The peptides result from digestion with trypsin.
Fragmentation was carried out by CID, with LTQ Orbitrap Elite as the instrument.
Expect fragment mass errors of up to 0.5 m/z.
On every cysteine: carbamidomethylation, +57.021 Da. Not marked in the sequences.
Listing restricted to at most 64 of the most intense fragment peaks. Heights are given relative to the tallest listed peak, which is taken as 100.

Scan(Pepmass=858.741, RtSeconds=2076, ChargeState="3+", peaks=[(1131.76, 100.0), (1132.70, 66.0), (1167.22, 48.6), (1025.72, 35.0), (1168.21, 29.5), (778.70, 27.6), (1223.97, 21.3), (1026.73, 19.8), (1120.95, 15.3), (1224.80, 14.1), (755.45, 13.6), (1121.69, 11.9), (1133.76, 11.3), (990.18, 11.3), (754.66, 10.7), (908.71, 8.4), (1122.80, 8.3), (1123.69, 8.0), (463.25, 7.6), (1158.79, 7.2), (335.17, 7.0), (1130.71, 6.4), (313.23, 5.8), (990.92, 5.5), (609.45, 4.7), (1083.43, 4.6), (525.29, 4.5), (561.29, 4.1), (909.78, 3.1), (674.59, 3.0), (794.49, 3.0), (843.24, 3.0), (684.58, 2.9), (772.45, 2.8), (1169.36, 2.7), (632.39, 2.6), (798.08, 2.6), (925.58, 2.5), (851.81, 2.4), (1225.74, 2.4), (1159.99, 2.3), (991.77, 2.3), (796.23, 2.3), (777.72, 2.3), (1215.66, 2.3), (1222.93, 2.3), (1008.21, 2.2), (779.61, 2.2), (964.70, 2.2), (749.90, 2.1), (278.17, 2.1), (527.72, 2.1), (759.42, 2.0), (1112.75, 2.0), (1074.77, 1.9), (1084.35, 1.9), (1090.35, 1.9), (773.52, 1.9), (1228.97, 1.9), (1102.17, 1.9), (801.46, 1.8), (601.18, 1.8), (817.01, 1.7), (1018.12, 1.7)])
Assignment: KLAPDAYNNQIEYEHRAPECR
Match confidence: 99%
PTMs: only the fixed ones | Calculated monoisotopic mass: 2573.2081 Da | Intensity explained: 54% | Species: Homo sapiens | Stretches of unproven order: P4-D5, Q10-E12, H15-R16, P18-E19, C20-R21
Assignments: 313.23 [b3], 335.17 [y2], 463.25 [y7++], 525.29 [b5], 527.72 [y8++], 561.29 [y4], 609.45 [y9++], 632.39 [y5], 754.66 [y18+++], 759.42 [b7], 778.70 [y19+++], 794.49 [y12++], 908.71 [y14++], 925.58 [y7], 990.18 [y15++], 1025.72 [y16++], 1120.95 [b19++], 1131.76 [y18++], 1167.22 [y19++], 1223.97 [y20++]